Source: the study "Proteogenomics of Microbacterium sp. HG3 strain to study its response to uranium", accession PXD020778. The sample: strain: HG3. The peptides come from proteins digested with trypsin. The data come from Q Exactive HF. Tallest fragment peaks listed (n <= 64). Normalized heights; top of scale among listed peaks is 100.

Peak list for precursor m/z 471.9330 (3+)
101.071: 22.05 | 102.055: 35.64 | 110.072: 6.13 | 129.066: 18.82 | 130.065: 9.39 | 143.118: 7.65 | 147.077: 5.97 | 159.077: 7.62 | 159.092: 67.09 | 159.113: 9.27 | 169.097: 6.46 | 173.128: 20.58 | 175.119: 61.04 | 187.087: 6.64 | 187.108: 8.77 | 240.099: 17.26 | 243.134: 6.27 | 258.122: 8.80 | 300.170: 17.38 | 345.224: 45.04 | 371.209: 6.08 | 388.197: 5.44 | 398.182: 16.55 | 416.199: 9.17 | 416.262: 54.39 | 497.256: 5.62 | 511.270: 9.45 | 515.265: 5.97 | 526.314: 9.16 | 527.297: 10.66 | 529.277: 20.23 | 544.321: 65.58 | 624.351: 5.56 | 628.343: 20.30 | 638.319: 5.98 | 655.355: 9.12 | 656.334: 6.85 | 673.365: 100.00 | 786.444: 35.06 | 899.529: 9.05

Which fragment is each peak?
673.365 (y6), 159.092 (imm. W), 544.321 (y5), 175.119 (y1), 416.262 (y4), 345.224 (y3), 102.055 (imm. E), 786.444 (y7), 101.071 (imm. Q), 628.343 (b6), 129.066 (AG internal), 300.170 (WL internal), 527.297 (y5-17), 159.113 (a2), 655.355 (y6-18), 899.529 (y8), 258.122 (AW internal), 187.108 (b2), 159.077 (SA internal), 656.334 (y6-17), 169.097 (b2-18), 243.134 (IE internal), 371.209 (AWL internal), 515.265 (b5), 497.256 (b5-18)

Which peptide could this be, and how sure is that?
VSAAWLIEQAGIR (0.99)

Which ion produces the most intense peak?
Identity of m/z 673.365: y6 - the last 6 residues (EQAGIR), charge 1+.

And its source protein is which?
UDP-N-acetylmuramate dehydrogenase (NMQ05_14410, A0ACD4B494, Microbacterium maritypicum), residues 304 to 316 (shared; other genes: 1).